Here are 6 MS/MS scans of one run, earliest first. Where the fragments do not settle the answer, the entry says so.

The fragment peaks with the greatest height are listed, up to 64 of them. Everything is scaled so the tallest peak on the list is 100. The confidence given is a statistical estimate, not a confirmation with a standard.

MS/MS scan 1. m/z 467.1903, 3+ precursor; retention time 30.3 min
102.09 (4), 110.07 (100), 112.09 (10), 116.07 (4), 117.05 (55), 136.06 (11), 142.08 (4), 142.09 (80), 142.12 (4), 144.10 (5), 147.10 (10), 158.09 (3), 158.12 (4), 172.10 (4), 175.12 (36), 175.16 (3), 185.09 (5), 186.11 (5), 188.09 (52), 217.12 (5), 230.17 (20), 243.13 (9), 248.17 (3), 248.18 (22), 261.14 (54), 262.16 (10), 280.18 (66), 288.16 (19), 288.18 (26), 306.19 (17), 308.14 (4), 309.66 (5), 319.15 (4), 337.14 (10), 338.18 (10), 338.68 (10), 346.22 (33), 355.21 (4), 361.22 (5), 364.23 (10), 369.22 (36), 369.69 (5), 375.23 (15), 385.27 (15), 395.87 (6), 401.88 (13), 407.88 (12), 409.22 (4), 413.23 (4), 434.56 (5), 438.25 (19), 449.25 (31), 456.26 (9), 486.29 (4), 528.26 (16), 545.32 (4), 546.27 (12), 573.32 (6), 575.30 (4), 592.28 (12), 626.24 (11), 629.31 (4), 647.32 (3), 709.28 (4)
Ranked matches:
#1 [+229.1629]-S[+79.9663]GGDTHS[+79.9663]PPR (fairly confident)
Intensity explained: 31%
Backbone bonds with an ion: 4 of 9
Source protein: SLIT-ROBO Rho GTPase-activating protein 3 (Srgap3, Q812A2)
Order not shown by the fragments: S1-D4, H6-S7
Fragment matches:
102.09 4 n/a
110.07 100 immonium H
112.09 10 immonium R-NH3
116.07 4 n/a
117.05 55 n/a
136.06 11 n/a
142.08 4 n/a
142.09 80 n/a
142.12 4 n/a
144.10 5 n/a
147.10 10 n/a
158.09 3 y1-NH3
158.12 4 n/a
172.10 4 n/a
175.12 36 y1
175.16 3 n/a
185.09 5 n/a
186.11 5 n/a
188.09 52 n/a
217.12 5 n/a
230.17 20 tag ion
243.13 9 n/a
248.17 3 n/a
248.18 22 n/a
261.14 54 n/a
262.16 10 n/a
280.18 66 n/a
288.16 19 y5-H3PO4++
288.18 26 n/a
306.19 17 n/a
308.14 4 n/a
309.66 5 n/a
319.15 4 n/a
337.14 10 y5++
338.18 10 n/a
338.68 10 y6-H3PO4++
346.22 33 n/a
355.21 4 n/a
361.22 5 n/a
364.23 10 n/a
369.22 36 y3
369.69 5 n/a
375.23 15 n/a
385.27 15 n/a
395.87 6 n/a
401.88 13 n/a
407.88 12 n/a
409.22 4 n/a
413.23 4 b3-H3PO4
434.56 5 n/a
438.25 19 y4-H3PO4
449.25 31 n/a
456.26 9 n/a
486.29 4 n/a
528.26 16 b4-H3PO4
545.32 4 n/a
546.27 12 n/a
573.32 6 n/a
575.30 4 y5-H3PO4
592.28 12 n/a
626.24 11 b4
629.31 4 b5-H3PO4
647.32 3 n/a
709.28 4 b5-H2O

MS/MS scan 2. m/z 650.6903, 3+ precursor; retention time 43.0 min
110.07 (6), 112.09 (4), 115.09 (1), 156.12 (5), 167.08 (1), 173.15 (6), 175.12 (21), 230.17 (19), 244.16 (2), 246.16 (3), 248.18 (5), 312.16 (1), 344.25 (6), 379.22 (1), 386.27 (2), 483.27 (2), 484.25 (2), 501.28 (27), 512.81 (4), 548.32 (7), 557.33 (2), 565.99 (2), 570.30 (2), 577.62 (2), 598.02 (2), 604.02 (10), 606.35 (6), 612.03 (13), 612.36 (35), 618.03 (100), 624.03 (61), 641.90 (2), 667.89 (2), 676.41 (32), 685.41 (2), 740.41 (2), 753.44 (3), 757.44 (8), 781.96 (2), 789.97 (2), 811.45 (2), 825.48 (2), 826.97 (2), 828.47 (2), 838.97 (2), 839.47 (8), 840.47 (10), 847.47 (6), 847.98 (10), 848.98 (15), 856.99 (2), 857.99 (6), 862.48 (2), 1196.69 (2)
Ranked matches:
#1 [+229.1629]-REIEAPK[+229.1629]S[+79.9663]PGTAR (confident)
Intensity explained: 50%
Backbone bonds with an ion: 7 of 12
Source protein: Synaptojanin-1 (Synj1, Q8CHC4)
Order not shown by the fragments: E2-E4, P6-K7, P9-T11
Fragment matches:
110.07 6 n/a
112.09 4 immonium R-NH3
115.09 1 n/a
156.12 5 n/a
167.08 1 n/a
173.15 6 n/a
175.12 21 y1
230.17 19 tag ion
244.16 2 n/a
246.16 3 y2
248.18 5 n/a
312.16 1 n/a
344.25 6 n/a
379.22 1 b4++
386.27 2 b1
483.27 2 y5-H2O
484.25 2 y5-NH3
501.28 27 y5
512.81 4 y8-H3PO4++
548.32 7 y9-H3PO4++
557.33 2 n/a
565.99 2 n/a
570.30 2 y6-H3PO4
577.62 2 n/a
598.02 2 n/a
604.02 10 n/a
606.35 6 n/a
612.03 13 n/a
612.36 35 n/a
618.03 100 prec-H3PO4+++
624.03 61 n/a
641.90 2 b7++
667.89 2 n/a
676.41 32 b8-H3PO4++
685.41 2 n/a
740.41 2 b4-NH3
753.44 3 b10-H3PO4++
757.44 8 b4
781.96 2 n/a
789.97 2 n/a
811.45 2 b5-NH3
825.48 2 n/a
826.97 2 n/a
828.47 2 b5
838.97 2 n/a
839.47 8 n/a
840.47 10 n/a
847.47 6 n/a
847.98 10 n/a
848.98 15 n/a
856.99 2 n/a
857.99 6 n/a
862.48 2 n/a
1196.69 2 n/a

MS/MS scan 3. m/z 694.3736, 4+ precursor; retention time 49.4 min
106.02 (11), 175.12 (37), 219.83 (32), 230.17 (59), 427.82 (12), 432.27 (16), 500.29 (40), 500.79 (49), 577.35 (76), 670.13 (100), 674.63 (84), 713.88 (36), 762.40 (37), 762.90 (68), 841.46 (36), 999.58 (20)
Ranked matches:
#1 [+229.1629]-TTPS[+79.9663]PK[+229.1629]TPPGSGEPPK[+229.1629]SGER (leaning)
#2 [+229.1629]-TTPSPK[+229.1629]T[+79.9663]PPGSGEPPK[+229.1629]SGER (doubtful)
The peaks do not settle the modification site.
Source protein: Microtubule-associated protein tau (Mapt, P10637)
Fragment matches for the first candidate:
106.02 11 n/a
175.12 37 y1
219.83 32 n/a
230.17 59 tag ion
427.82 12 n/a
432.27 16 b2
500.29 40 y7++
500.79 49 y7++ M+1
577.35 76 b7-H3PO4++
670.13 100 n/a
674.63 84 n/a
713.88 36 y12++
762.40 37 y13++
762.90 68 y13++ M+1
841.46 36 n/a
999.58 20 y7

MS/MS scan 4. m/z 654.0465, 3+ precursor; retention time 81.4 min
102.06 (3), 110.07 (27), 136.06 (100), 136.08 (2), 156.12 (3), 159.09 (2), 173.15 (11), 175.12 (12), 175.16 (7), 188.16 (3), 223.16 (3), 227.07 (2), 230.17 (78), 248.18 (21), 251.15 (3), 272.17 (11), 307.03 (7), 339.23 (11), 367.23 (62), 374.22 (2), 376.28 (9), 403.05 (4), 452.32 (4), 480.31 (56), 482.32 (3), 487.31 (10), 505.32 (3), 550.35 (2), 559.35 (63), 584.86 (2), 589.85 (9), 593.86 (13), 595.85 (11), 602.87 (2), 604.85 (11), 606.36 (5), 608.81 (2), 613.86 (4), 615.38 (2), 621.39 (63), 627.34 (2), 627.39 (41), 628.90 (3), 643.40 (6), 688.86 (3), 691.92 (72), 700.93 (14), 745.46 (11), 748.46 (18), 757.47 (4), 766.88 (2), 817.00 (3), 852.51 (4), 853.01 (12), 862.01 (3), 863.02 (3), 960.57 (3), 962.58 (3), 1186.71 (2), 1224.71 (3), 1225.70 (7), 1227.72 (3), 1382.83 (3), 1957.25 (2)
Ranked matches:
#1 [+229.1629]-HLPVS[+79.9663]PGK[+229.1629]TEK[+229.1629] (confident)
Intensity explained: 60%
Backbone bonds with an ion: 7 of 10
Source protein: Ankyrin-2 (Ank2, Q8C8R3)
Order not shown by the fragments: P3-S5, P6-G7
Fragment matches:
102.06 3 immonium E
110.07 27 immonium H
136.06 100 n/a
136.08 2 n/a
156.12 3 n/a
159.09 2 n/a
173.15 11 n/a
175.12 12 n/a
175.16 7 n/a
188.16 3 n/a
223.16 3 n/a
227.07 2 n/a
230.17 78 tag ion
248.18 21 n/a
251.15 3 n/a
272.17 11 n/a
307.03 7 n/a
339.23 11 a1
367.23 62 b1
374.22 2 n/a
376.28 9 y1
403.05 4 n/a
452.32 4 a2
480.31 56 b2
482.32 3 y4++
487.31 10 y2-H2O
505.32 3 y2
550.35 2 y6-H2O++
559.35 63 y6++
584.86 2 n/a
589.85 9 n/a
593.86 13 y7-H3PO4++
595.85 11 n/a
602.87 2 n/a
604.85 11 n/a
606.36 5 y3
608.81 2 n/a
613.86 4 n/a
615.38 2 n/a
621.39 63 prec-H3PO4+++
627.34 2 n/a
627.39 41 n/a
628.90 3 b8-H3PO4++
643.40 6 y8-H3PO4++
688.86 3 n/a
691.92 72 y9-H3PO4++
700.93 14 n/a
745.46 11 b5-H3PO4
748.46 18 y10-H3PO4++
757.47 4 n/a
766.88 2 n/a
817.00 3 n/a
852.51 4 n/a
853.01 12 n/a
862.01 3 n/a
863.02 3 n/a
960.57 3 n/a
962.58 3 n/a
1186.71 2 y7-H3PO4
1224.71 3 n/a
1225.70 7 n/a
1227.72 3 n/a
1382.83 3 y9-H3PO4
1957.25 2 n/a

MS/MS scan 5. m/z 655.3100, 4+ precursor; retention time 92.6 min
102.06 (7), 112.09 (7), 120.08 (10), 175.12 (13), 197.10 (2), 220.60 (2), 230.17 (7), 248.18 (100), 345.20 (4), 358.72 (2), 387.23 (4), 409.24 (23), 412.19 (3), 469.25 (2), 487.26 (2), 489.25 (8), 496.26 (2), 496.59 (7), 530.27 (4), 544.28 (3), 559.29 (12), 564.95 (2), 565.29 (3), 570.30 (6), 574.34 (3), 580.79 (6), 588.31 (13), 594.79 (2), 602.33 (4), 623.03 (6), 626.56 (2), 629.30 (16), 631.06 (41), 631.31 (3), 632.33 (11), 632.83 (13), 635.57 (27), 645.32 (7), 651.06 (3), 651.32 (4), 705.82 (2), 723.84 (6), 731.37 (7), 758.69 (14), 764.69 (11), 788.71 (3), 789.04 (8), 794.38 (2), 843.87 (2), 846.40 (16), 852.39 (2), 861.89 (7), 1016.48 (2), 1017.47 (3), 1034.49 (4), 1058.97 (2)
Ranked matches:
#1 [+229.1629]-DGSISILGSDDAT[+79.9663]T[+79.9663]C[+57.0215]HIVVLR (doubtful)
#2 [+229.1629]-DGSIS[+79.9663]ILGS[+79.9663]DDATTC[+57.0215]HIVVLR (doubtful)
#3 [+229.1629]-DGSIS[+79.9663]ILGSDDATT[+79.9663]C[+57.0215]HIVVLR (doubtful)
#4 [+229.1629]-DGSIS[+79.9663]ILGSDDAT[+79.9663]TC[+57.0215]HIVVLR (doubtful)
The peaks do not settle the modification site.
Fragment matches for the first candidate:
102.06 7 n/a
112.09 7 immonium R-NH3
120.08 10 n/a
175.12 13 y1
197.10 2 n/a
220.60 2 n/a
230.17 7 tag ion
248.18 100 n/a
345.20 4 b1
358.72 2 n/a
387.23 4 n/a
409.24 23 n/a
412.19 3 n/a
469.25 2 n/a
487.26 2 n/a
489.25 8 b3
496.26 2 n/a
496.59 7 n/a
530.27 4 n/a
544.28 3 n/a
559.29 12 n/a
564.95 2 n/a
565.29 3 n/a
570.30 6 n/a
574.34 3 a4
580.79 6 y9-H3PO4++
588.31 13 n/a
594.79 2 n/a
602.33 4 b4
623.03 6 n/a
626.56 2 n/a
629.30 16 n/a
631.06 41 n/a
631.31 3 n/a
632.33 11 n/a
632.83 13 n/a
635.57 27 n/a
645.32 7 n/a
651.06 3 prec-NH3++++
651.32 4 n/a
705.82 2 n/a
723.84 6 n/a
731.37 7 n/a
758.69 14 n/a
764.69 11 n/a
788.71 3 n/a
789.04 8 n/a
794.38 2 n/a
843.87 2 n/a
846.40 16 n/a
852.39 2 n/a
861.89 7 n/a
1016.48 2 n/a
1017.47 3 n/a
1034.49 4 n/a
1058.97 2 n/a

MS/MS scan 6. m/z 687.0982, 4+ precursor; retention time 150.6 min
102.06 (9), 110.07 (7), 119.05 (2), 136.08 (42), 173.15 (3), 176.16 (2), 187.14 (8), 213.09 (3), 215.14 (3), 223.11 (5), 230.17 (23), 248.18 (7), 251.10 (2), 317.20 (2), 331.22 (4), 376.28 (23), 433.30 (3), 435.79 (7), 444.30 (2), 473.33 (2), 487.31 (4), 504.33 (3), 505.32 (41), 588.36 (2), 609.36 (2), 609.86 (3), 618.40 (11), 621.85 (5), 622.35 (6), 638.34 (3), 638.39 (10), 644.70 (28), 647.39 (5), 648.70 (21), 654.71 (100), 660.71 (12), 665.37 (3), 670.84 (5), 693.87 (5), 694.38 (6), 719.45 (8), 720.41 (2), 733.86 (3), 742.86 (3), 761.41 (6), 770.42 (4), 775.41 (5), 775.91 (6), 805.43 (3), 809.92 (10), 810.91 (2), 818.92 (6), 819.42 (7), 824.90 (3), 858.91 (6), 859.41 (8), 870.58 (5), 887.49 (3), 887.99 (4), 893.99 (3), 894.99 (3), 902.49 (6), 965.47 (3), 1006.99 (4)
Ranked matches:
#1 [+229.1629]-TIK[+229.1629]S[+79.9663]PC[+57.0215]DSGYSYETIEK[+229.1629] (confident)
Intensity explained: 47%
Backbone bonds with an ion: 8 of 16
Source protein: Microtubule-associated protein 1B (Map1b, P14873)
Order not shown by the fragments: K3-D7, S8-G9, Y10-E13
Fragment matches:
102.06 9 immonium E
110.07 7 n/a
119.05 2 n/a
136.08 42 immonium Y
173.15 3 n/a
176.16 2 n/a
187.14 8 n/a
213.09 3 n/a
215.14 3 n/a
223.11 5 n/a
230.17 23 tag ion
248.18 7 n/a
251.10 2 n/a
317.20 2 n/a
331.22 4 b1
376.28 23 y1
433.30 3 n/a
435.79 7 b4-H3PO4++
444.30 2 b2
473.33 2 n/a
487.31 4 y2-H2O
504.33 3 n/a
505.32 41 y2
588.36 2 n/a
609.36 2 n/a
609.86 3 n/a
618.40 11 y3
621.85 5 b7-H3PO4++
622.35 6 b7-H3PO4++ M+1
638.34 3 IK[+229.1629]S[+79.9663] internal
638.39 10 n/a
644.70 28 n/a
647.39 5 n/a
648.70 21 n/a
654.71 100 n/a
660.71 12 n/a
665.37 3 b8-H3PO4++
670.84 5 b7++
693.87 5 b9-H3PO4++
694.38 6 b9-H3PO4++ M+1
719.45 8 y4
720.41 2 n/a
733.86 3 b9-H2O++
742.86 3 b9++
761.41 6 n/a
770.42 4 n/a
775.41 5 b10-H3PO4++
775.91 6 b10-H3PO4++ M+1
805.43 3 n/a
809.92 10 n/a
810.91 2 n/a
818.92 6 b11-H3PO4++
819.42 7 b11-H3PO4++ M+1
824.90 3 n/a
858.91 6 b11-H2O++
859.41 8 b11-H2O++ M+1
870.58 5 b4-H3PO4
887.49 3 n/a
887.99 4 n/a
893.99 3 n/a
894.99 3 n/a
902.49 6 n/a
965.47 3 n/a
1006.99 4 n/a

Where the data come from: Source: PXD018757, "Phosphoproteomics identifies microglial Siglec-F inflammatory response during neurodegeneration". This one is from Mus musculus. Sample details: method: TMT labelled, phosphopeptide enrichment, LC-MS/MS. Peptides were generated by digestion with trypsin. Peptide fragmentation: HCD.